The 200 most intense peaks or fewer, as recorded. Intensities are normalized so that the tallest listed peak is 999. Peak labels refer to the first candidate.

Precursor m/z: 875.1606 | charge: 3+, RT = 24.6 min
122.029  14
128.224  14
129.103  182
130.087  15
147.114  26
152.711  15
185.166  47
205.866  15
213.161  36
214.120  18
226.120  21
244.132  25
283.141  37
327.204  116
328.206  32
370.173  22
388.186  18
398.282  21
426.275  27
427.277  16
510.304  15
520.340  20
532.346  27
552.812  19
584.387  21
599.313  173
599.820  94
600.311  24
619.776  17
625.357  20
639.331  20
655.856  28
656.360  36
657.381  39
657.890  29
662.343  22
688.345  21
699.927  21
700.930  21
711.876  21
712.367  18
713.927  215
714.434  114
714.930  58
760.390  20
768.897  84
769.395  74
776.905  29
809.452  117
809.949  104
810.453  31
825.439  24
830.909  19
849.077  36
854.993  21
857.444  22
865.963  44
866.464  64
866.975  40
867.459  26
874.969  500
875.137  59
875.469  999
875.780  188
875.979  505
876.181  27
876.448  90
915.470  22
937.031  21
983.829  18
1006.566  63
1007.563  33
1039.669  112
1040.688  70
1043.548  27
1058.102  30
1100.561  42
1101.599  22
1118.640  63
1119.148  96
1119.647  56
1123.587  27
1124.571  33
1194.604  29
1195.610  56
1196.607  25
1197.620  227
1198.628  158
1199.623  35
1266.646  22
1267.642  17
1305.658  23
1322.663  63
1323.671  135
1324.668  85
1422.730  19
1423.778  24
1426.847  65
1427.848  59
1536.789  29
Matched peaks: 1197.620 [y10], 713.927 [b14²⁺], 129.103 [y1-H2O], 599.313 [y10²⁺], 1198.628 [y10 M+1], 809.452 [y14²⁺], 714.434 [b14²⁺ M+1], 809.949 [y14²⁺ M+1], 1119.148 [y20²⁺ M+1], 599.820 [y10²⁺ M+1], 1426.847 [b14], 1006.566 [b10], 1118.640 [y20²⁺], 1427.848 [b14 M+1], 714.930 [b14²⁺ M+2], 1119.647 [y20²⁺ M+2], 1100.561 [y9], 657.381 [b13²⁺], 283.141 [internal PGQ], 656.360 [y11²⁺ M+1], 1199.623 [y10 M+2], 1007.563 [b10 M+1], 810.453 [y14²⁺ M+2], 655.856 [y11²⁺], 1043.548 [y8], 147.114 [y1], 1423.778 [y12], 915.470 [y7], 370.173 [b4-H2O], 854.993 [b17²⁺], 639.331 [y5], 388.186 [b4], 510.304 [y4], 130.087 [y1-NH3]
Proposed sequence: SGDKPPKKPAPPLLPGQYIEYTVK, probability 0.90
Calculated mass: 2622.4421 Da | Mass error: +6.8 ppm | Share of listed intensity explained: 35% | From protein: Peptidoglycan-binding protein LysM (C3Y92_13745, A0A4P6HM01) | Neutral mass: 2622.460 Da

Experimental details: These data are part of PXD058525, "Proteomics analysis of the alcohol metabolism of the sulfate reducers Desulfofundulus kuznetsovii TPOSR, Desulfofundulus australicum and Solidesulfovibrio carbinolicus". Proteolysis was carried out with trypsin. Setup: Orbitrap Exploris 480, HCD.